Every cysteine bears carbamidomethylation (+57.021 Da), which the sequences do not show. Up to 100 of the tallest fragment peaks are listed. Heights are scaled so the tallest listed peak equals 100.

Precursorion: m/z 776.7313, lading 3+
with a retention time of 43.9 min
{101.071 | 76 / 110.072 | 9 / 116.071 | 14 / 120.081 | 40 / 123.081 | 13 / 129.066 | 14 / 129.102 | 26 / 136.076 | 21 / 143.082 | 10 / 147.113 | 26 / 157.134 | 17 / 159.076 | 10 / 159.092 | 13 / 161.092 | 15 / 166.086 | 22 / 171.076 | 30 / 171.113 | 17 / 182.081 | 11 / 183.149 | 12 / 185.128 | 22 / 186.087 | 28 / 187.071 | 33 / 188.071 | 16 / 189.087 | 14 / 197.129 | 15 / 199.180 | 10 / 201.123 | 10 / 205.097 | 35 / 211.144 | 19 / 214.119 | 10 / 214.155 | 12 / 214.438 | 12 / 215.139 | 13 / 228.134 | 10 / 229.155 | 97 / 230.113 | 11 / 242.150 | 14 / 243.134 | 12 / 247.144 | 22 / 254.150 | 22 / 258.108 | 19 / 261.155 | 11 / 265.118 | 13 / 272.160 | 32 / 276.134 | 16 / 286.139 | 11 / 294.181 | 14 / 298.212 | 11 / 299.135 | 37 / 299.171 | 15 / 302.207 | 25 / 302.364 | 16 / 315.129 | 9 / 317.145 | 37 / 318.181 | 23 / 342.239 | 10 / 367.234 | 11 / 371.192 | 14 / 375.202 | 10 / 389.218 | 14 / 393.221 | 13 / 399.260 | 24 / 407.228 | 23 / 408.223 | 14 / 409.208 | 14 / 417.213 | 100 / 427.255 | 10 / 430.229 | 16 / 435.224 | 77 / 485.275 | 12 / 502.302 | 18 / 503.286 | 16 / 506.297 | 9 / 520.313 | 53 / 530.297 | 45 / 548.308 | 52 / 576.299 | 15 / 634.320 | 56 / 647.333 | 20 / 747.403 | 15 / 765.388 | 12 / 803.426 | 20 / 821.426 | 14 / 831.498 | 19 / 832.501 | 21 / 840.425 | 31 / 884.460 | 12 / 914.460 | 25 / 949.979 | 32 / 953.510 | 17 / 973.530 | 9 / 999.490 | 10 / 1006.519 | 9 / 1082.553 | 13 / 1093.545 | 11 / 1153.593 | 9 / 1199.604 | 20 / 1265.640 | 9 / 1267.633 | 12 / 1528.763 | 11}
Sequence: STQIAGEITDLSLDHLPEFNK
Assignment confidence: secure, 99%
Other contenders: -
Elemental formula: C102H162N26O36
Calculated mass: 2327.1645 Da
Precursor mass error: +3.2 ppm
Bonds covered: 14 of 20
Measured neutral mass: 2327.172 Da
Termini: one end was not made by the enzyme
Matched peaks: imm(Q) at 101.07 | imm(H) at 110.07 | imm(F) at 120.08 | y1-H2O at 129.10 | y1 at 147.11 | a2 at 161.09 | b2-H2O at 171.08 | b2 at 189.09 | internal IAG at 242.15 | internal AGE at 258.11 | y2 at 261.16 | b3-H2O at 299.14 | b3 at 317.15 | internal IAGE at 371.19 | y3 at 408.22 | b4 at 430.23 | y5 at 634.32 | y6 at 747.40 | y14++ at 821.43 | y7 at 884.46 | y16++ at 914.46 | y17++ at 949.98 | y8 at 999.49 | y18++ at 1006.52 | y10 at 1199.60 | y13 at 1528.76

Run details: The biological material was derived from Legionella pneumophila. Proteolysis was carried out with trypsin. MS instrument: Q Exactive | fragmentation: HCD.